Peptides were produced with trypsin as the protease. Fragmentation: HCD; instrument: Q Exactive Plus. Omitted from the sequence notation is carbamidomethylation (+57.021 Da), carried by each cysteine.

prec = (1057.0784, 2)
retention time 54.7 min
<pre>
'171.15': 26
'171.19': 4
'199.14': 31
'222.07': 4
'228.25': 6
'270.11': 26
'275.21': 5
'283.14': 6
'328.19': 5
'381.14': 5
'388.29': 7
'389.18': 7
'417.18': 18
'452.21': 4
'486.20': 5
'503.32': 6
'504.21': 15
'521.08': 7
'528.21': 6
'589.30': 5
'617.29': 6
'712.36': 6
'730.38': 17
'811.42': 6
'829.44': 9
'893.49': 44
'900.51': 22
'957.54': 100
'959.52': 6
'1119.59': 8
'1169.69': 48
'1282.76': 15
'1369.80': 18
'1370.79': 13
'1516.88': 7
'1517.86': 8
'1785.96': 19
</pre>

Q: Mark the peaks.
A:
275.21 y2 +KK
388.29 y3 +L
503.32 y4 +D
900.51 y8
957.54 y9 +G
1169.69 y11 +LV
1282.76 y12 +I
1369.80 y13 +S
1516.88 y14 +F
1785.96 y17 +PGD
893.49 y17++
199.14 b2 +VV
328.19 b3 +E
171.15 a2
270.11 int. PGD
417.18 int. PGDF
504.21 int. PGDFS
617.29 int. PGDFSI

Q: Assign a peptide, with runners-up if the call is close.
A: VVEPGDFSILVGPNSVDLKK
Estimated confidence: very high, 99%

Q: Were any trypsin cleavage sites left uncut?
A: 1 found, after K19.

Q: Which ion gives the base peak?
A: The ion observed at m/z 957.54 is y9. It represents the last 9 residues (GPNSVDLKK), charge 1+.

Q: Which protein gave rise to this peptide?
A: beta-glucosidase (CCNA_03149, A0A0H3CBJ4), residues 781 to 800.